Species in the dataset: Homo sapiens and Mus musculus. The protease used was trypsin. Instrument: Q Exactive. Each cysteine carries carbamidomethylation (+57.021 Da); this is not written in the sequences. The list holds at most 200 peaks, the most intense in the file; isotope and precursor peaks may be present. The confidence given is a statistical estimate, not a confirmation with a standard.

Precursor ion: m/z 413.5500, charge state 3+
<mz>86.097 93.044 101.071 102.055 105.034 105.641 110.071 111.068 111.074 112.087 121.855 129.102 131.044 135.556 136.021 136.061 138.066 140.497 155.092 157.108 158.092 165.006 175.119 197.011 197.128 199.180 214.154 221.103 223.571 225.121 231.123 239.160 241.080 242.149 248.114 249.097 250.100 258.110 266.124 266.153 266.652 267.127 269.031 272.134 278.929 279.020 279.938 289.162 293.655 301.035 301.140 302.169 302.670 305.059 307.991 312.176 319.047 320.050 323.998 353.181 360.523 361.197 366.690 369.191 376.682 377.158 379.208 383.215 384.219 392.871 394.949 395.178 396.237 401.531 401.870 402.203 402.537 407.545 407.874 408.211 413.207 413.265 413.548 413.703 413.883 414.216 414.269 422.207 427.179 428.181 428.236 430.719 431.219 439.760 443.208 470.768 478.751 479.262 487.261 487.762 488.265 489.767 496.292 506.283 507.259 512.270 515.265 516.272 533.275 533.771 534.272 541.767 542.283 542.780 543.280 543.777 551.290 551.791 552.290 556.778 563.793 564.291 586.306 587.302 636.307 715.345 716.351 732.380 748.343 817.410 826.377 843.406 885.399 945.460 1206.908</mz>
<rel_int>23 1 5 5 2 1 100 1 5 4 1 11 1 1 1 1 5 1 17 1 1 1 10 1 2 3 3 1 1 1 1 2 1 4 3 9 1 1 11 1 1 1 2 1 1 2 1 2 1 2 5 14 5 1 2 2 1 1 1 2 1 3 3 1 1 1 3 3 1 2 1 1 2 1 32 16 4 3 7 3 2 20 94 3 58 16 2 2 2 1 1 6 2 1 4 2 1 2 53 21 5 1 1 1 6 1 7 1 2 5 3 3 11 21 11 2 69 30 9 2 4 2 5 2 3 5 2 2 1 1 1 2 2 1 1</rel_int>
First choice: HQLQEASRNR (99%)
Modifications: none
Elemental formula: C49H83N21O17
Calculated monoisotopic mass: 1237.6276 Da
Error: +0.5 ppm
Explained intensity: 74%
Bonds covered: 8 of 9
Assignments: Imm-H = 110.071, parent^3 = 413.548, y9^2 = 551.290, parent^3+i = 413.883, y8^2 = 487.261, y9^2+i = 551.791, Imm-L/I = 86.097, y9-17^2 = 542.780, y8^2+i = 487.762, parent^3+2i = 414.216, y5^2 = 302.169, y9-17^2+i = 543.280, y9-18^2 = 542.283, b2 = 266.124, y1 = 175.119, y9^2+2i = 552.290, b2-17 = 249.097, parent-17^3 = 407.874, y4-17 = 515.265, y7^2 = 430.719, y8^2+2i = 488.265, y6-17 = 715.345, Imm-Q = 101.071, y5-17 = 586.306, Imm-H+i = 111.074, y5^2+i = 302.670, Imm-E = 102.055, Imm-R-17 = 112.087, internal-QL = 242.149, b5 = 636.307, parent-18^3 = 407.545, b3 = 379.208, b3-18 = 361.197, internal-QL-28 = 214.154, parent-17^3+i = 408.211, y6^2 = 366.690, b2-18 = 248.114, y7^2+i = 431.219, y7-17^2 = 422.207, y7-17 = 843.406, y6-17+i = 716.351, y6 = 732.380, y9-17^2+2i = 543.777, y2 = 289.162, y1-17 = 158.092, y8-17^2 = 478.751, y4^2 = 266.652, b2-17+i = 250.100, y1-18 = 157.108, y3-17 = 428.236, y2-17 = 272.134, y4-17+i = 516.272, b2+i = 267.127, y5-17^2 = 293.655, internal-QE = 258.110